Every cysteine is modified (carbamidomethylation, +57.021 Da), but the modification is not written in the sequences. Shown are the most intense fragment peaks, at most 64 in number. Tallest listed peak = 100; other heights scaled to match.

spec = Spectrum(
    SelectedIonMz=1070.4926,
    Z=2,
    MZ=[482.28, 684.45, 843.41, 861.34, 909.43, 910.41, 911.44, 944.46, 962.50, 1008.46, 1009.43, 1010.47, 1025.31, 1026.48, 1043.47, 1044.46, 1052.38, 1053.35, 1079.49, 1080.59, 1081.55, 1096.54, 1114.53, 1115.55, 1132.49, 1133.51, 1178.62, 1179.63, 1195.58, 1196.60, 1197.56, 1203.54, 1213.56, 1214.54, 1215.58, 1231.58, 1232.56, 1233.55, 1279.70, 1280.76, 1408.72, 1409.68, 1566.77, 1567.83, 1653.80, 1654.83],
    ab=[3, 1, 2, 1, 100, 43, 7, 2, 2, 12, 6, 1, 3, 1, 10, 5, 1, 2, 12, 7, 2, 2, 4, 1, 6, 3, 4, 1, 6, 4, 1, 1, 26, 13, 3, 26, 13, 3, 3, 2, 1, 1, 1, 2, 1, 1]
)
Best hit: GGSDVASGTETVAVPQSDGSYR
Certainty: fairly high, 90%
Next best: none found
Modifications: none | Elemental formula: C87H138N26O37 | Calculated mass: 2138.9716 Da | Precursor mass error: -0.5 ppm | Matched intensity: 85% | Bond coverage: 6 of 21 | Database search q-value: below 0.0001 | Observed mass: 2138.971 Da | Residues whose order the peaks leave open: G1-E10, P15-D18, G19-R22
Peak identities: 482.28 -> y4+, 843.41 -> b10-H2O+, 861.34 -> b10+, 909.43 -> y8+, 910.41 -> y8+ 13C, 1008.46 -> y9+, 1009.43 -> y9+ 13C, 1043.47 -> b12-H2O+, 1079.49 -> y10+, 1080.59 -> y10+ 13C, 1114.53 -> b13-H2O+, 1115.55 -> b13-H2O+ 13C, 1132.49 -> b13+, 1133.51 -> b13+ 13C, 1178.62 -> y11+, 1179.63 -> y11+ 13C, 1213.56 -> b14-H2O+, 1214.54 -> b14-H2O+ 13C, 1231.58 -> b14+, 1232.56 -> b14+ 13C, 1279.70 -> y12+, 1280.76 -> y12+ 13C

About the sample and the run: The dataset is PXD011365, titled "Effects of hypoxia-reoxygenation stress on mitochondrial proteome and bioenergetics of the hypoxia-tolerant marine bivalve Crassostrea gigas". Species sampled: Magallana gigas. Experimental condition: material: gill mitochondria; extract: phosphoprotein-enriched mitochondrial proteins. enzyme=trypsin. Low-resolution MS/MS; allow 0.5 m/z on fragment masses.